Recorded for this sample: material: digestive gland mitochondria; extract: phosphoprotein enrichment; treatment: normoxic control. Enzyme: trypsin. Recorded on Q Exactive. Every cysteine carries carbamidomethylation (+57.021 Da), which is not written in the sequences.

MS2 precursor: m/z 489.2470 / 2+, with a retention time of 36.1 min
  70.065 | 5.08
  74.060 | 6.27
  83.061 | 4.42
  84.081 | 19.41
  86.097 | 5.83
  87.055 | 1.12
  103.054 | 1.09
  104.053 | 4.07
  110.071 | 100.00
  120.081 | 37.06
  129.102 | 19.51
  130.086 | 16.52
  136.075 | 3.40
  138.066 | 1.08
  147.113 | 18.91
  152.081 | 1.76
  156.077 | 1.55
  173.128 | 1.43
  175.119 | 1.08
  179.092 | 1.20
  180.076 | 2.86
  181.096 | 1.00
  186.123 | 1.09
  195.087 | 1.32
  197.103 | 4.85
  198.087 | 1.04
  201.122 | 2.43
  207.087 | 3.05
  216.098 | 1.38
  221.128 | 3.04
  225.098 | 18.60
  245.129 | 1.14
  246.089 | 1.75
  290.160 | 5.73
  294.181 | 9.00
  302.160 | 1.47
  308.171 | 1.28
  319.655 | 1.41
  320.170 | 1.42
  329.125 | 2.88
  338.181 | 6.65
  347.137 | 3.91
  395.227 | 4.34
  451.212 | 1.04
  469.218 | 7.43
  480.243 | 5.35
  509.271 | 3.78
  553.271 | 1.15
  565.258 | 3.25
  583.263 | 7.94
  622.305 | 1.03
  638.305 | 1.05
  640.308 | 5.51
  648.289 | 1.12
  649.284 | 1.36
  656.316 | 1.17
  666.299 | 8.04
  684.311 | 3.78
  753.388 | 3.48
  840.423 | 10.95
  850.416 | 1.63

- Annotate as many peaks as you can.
  147.113 (y1 +K) | 294.181 (y2 +F) | 395.227 (y3 +T) | 509.271 (y4 +N) | 640.308 (y5 +M) | 753.388 (y6 +I) | 840.423 (y7 +S) | 225.098 (b2 +HS) | 338.181 (b3 +I) | 469.218 (b4 +M) | 583.263 (b5 +N) | 684.311 (b6 +T) | 129.102 (y1-H2O) | 130.086 (y1-NH3) | 622.305 (y5-H2O) | 207.087 (b2-H2O) | 320.170 (b3-H2O) | 451.212 (b4-H2O) | 565.258 (b5-H2O) | 666.299 (b6-H2O) | 197.103 (a2) | 656.316 (a6) | 480.243 (prec-H2O^2) | 173.128 (int. SI-CO) | 198.087 (int. NT-H2O) | 201.122 (int. SI) | 216.098 (int. NT) | 245.129 (int. IM) | 246.089 (int. MN) | 329.125 (int. MNT-H2O) | 347.137 (int. MNT) | 74.060 (imm T) | 84.081 (imm K-NH3) | 86.097 (imm L/I) | 87.055 (imm N) | 104.053 (imm M) | 110.071 (imm H) | 120.081 (imm F)

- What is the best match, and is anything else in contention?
  - HSIMNTFK [near certain]

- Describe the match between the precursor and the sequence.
  The error is -0.6 ppm relative to the theoretical m/z of 489.2473.